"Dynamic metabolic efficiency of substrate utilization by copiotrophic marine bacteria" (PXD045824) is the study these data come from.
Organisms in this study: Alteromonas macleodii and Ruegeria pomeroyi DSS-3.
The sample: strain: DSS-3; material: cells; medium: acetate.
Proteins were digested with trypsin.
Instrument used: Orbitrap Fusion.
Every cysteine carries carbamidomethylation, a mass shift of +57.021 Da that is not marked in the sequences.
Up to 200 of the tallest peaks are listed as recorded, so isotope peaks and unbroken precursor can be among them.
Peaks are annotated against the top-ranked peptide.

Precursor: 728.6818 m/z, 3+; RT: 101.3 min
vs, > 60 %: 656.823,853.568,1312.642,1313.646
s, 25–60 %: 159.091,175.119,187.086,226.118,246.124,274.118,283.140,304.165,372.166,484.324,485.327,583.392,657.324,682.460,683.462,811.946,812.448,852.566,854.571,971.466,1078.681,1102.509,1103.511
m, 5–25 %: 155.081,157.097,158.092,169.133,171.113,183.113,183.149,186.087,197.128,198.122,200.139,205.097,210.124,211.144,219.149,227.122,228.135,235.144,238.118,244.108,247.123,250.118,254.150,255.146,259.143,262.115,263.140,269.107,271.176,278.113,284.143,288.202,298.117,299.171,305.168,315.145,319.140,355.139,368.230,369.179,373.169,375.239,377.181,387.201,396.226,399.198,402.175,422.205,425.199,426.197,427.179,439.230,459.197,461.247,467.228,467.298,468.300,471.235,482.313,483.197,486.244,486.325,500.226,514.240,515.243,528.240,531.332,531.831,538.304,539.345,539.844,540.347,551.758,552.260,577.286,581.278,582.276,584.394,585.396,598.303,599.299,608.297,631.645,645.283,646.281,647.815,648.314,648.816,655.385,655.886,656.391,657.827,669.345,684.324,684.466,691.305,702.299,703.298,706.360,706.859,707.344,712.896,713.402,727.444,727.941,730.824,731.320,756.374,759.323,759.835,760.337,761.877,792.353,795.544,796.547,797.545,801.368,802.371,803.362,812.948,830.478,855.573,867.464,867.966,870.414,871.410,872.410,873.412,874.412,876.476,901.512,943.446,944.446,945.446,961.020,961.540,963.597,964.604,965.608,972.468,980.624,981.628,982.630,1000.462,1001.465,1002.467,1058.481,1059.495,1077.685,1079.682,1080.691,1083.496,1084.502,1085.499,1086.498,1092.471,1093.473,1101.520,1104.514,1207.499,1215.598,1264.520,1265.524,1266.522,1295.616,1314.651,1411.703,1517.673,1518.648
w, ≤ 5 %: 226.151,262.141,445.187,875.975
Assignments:
- y1 +R, 175.119
- y4 +SQA, 461.247
- y5 +H, 598.303
- y6 +A, 669.345
- y7 +S, 756.374
- y8 +N, 870.414
- y9 +T, 971.466
- y9^2, 486.244
- y10 +M, 1102.509
- y10^2, 551.758
- y11 +L, 1215.598
- y11^2, 608.297
- y12 +P, 1312.642
- y12^2, 656.823
- y13 +V, 1411.703
- y13^2, 706.360
- b2 +SW, 274.118
- b3 +Q, 402.175
- b4 +G, 459.197
- b5 +W, 645.283
- b7 +QV, 872.410
- y1-NH3, 158.092
- y5-NH3, 581.278
- y10-H2O, 1084.502
- y11-H2O^2, 599.299
- y12-NH3, 1295.616
- y12-H2O^2, 647.815
- y12-NH3^2, 648.314
- y14-NH3^2, 761.877
- a2, 246.124
- WQG internal, 372.166
- GWQV internal, 471.235
- QGWQ internal, 500.226
- Imm-W, 159.091
- WQG internal+i, 373.169
- y10^2+i, 552.260
- b5+i, 646.281
- y12-NH3^2+i, 648.816
- y12^2+i, 657.324
- y12^2+2i, 657.827
- y13^2+i, 706.859
- y8+i, 871.410
- y9+i, 972.468
- y10-H2O+i, 1085.499
- y10-H2O+2i, 1086.498
- y10+i, 1103.511
- y10+2i, 1104.514
- y12+i, 1313.646
- y12+2i, 1314.651
Suggested sequence: SWQGWQVPLMTNSAHSQAR
Probability correct: 99%
Molecular formula: C95H142N30O28S; Theoretical neutral mass: 2183.0331 Da; Error: -4.3 ppm; Explained intensity: 31%; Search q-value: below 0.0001; Organism: Ruegeria pomeroyi; Precursor neutral mass: 2183.024 Da; Order not shown by the fragments: S1-W2, S16-A18